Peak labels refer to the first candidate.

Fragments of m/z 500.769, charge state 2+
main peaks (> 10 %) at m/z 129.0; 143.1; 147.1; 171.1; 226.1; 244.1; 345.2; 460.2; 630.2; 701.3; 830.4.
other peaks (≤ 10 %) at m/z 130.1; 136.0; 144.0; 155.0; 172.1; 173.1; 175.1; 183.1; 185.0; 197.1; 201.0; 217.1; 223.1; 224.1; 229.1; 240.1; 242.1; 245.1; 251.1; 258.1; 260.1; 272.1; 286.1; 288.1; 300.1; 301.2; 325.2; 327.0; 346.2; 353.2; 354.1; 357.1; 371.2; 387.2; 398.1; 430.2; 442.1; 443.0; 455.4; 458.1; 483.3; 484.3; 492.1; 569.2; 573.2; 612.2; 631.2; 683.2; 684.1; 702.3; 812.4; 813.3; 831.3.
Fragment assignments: [(147.1, "y1"), (244.1, "y2"), (458.1, "y4"), (573.2, "y5"), (701.3, "y6"), (830.4, "y7"), (300.1, "b2"), (129.0, "y1-H2O"), (226.1, "y2-H2O"), (812.4, "y7-H2O"), (143.1, "a1"), (272.1, "a2"), (702.3, "y6 M+1"), (831.3, "y7 M+1")]
Possible sequences:
1. K(ac)EQDTLPK - 0.95
2. (ac)-KEQDTLPK - 0.05
Modified residues: acetylation on K1
Theoretical neutral mass: 999.5237 Da
Explained intensity: 48%
Backbone bonds with an ion: 6 of 7
Observed mass: 999.523 Da
Residues whose order the peaks leave open: T5-L6

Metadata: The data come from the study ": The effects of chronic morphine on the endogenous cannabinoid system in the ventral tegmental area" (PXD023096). Source species: Rattus norvegicus. Conditions of this sample: strain: Sprague Dawley; material: ventral tegmental area tissue; extract: RIPA lysate, SDS-PAGE in-gel trypsin digest. For these measurements the instrument was Orbitrap Fusion Lumos. Fragment m/z values are accurate only to about 0.5.